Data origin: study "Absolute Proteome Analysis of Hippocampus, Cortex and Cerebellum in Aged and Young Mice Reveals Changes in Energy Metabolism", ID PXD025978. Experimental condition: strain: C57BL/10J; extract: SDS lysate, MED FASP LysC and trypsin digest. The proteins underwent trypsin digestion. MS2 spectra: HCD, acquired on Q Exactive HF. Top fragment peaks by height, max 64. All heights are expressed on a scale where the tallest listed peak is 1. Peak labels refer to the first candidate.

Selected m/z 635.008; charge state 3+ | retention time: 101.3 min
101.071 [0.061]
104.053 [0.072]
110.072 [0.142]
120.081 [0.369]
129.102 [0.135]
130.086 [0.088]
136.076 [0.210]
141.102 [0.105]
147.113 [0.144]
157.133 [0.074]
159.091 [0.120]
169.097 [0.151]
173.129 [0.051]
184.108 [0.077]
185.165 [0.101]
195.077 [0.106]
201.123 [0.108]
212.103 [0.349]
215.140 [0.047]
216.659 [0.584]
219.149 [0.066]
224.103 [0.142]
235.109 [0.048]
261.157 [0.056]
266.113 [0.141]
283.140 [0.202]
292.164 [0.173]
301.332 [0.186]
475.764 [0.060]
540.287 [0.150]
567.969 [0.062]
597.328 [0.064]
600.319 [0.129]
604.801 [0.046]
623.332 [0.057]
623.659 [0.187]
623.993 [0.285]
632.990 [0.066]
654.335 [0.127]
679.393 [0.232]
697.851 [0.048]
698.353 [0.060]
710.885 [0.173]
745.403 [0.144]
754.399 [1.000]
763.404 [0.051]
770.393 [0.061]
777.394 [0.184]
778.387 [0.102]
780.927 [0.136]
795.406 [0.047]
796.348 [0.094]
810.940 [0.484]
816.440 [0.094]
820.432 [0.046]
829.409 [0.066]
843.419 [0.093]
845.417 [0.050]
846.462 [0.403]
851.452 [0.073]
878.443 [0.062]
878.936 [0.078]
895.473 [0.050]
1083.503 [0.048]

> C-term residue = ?
That is leucine or isoleucine (L/I).

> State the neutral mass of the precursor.
The value is 1902.002 Da, the product of (m/z − 1.00728) and 3.

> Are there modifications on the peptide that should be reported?
No, nothing to report.

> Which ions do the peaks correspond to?
679.39 [y5]; 475.76 [y7^2]; 540.29 [y8^2]; 604.80 [y9^2]; 654.34 [y10^2]; 710.89 [y11^2]; 754.40 [y12^2]; 810.94 [y13^2]; 846.46 [y14^2]; 212.10 [b2]; 283.14 [b3]; 777.39 [y6-17]; 195.08 [b2-17]; 266.11 [b3-17]; 184.11 [a2]; 141.10 [int PA-28]; 169.10 [int PA]; 173.13 [int IS-28]; 201.12 [int IS]; 120.08 [F immonium]

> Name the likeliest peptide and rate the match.
NPAISLVEERDFRPFL (confident, 99%)

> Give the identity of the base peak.
Assignment for m/z 754.399: y12^2, i.e. the last 12 residues (SLVEERDFRPFL), charge 2+.

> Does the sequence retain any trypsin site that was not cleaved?
1 in total, after R10.